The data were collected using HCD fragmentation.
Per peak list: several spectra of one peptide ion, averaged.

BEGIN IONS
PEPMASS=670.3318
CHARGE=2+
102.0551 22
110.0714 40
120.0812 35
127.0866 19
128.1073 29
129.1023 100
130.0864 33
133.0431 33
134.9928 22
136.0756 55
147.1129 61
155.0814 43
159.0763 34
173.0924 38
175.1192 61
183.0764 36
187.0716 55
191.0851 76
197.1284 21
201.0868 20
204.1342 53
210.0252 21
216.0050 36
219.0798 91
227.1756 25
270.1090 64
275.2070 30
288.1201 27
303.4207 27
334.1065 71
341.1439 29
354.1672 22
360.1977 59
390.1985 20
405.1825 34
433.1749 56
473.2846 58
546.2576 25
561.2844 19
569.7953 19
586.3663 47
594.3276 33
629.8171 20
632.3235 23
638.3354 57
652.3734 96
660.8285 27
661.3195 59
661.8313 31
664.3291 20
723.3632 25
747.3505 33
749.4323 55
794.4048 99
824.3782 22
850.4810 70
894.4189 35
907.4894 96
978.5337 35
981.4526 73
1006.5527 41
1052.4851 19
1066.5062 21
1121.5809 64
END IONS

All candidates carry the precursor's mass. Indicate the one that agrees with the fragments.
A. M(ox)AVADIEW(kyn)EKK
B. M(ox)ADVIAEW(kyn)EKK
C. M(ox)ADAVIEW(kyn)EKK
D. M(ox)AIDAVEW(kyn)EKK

Answer: B, M(ox)ADVIAEW(kyn)EKK. How many b and y ions match? 7 for A, 12 for B, 9 for C and 7 for D.

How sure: 99%
Labelled peaks:
  102.0551 E immonium
  129.1023 y(1)-H2O
  130.0864 y(1)-NH3
  147.1129 y(1)
  155.0814 b(2)-CH4SO
  191.0851 a(2)
  219.0798 b(2)
  270.1090 b(3)-CH4SO
  275.2070 y(2)
  334.1065 b(3)
  405.1825 a(4)
  433.1749 b(4)
  546.2576 b(5)
  594.3276 y(4)
  638.3354 precursor-CH4SO 2+
  661.3195 precursor-H2O 2+
  661.8313 precursor-H2O 2+ M+1
  723.3632 y(5)
  794.4048 y(6)
  907.4894 y(7)
  1006.5527 y(8)
  1121.5809 y(9)